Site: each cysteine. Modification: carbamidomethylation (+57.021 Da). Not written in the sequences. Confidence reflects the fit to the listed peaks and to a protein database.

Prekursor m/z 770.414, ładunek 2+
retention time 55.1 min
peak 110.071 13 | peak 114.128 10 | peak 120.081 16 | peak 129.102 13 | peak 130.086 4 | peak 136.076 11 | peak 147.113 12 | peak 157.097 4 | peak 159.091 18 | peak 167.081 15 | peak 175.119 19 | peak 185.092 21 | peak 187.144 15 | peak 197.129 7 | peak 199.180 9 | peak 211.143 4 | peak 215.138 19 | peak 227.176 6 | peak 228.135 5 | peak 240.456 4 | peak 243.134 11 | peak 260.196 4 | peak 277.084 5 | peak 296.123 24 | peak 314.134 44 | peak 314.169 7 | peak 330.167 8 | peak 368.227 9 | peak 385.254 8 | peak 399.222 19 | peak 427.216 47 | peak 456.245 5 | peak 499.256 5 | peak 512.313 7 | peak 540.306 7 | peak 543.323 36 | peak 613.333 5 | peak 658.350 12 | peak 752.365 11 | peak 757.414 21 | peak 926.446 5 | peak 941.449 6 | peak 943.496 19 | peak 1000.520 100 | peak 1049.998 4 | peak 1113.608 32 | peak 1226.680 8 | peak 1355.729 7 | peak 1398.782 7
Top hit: PSELIGWVDGTPLR [very high, 99%]
Chemical formula: C70H110N18O21; Calculated monoisotopic mass: 1538.8093 Da; Intensity explained: 74%; Backbone bonds with an ion: 10 of 13; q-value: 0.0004; Precursor neutral mass: 1538.813 Da; Order not fixed by the main ion series: P1-S2, G10-T11, P12-L13
Ion assignments:
  175.119 y1
  385.254 y3
  543.323 y5
  658.350 y6
  757.414 y7
  943.496 y8
  1000.520 y9
  1113.608 y10
  1226.680 y11
  1355.729 y12
  185.092 b2
  314.134 b3
  427.216 b4
  540.306 b5
  368.227 y3-NH3
  167.081 b2-H2O
  296.123 b3-H2O
  157.097 a2
  399.222 a4
  199.180 internal LI-CO
  211.143 internal PL
  215.138 internal EL-CO
  227.176 internal LI
  243.134 internal EL
  330.167 internal SEL
  159.091 immonium W

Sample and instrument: Proteolysis: trypsin. Recorded with HCD fragmentation (instrument: Q Exactive).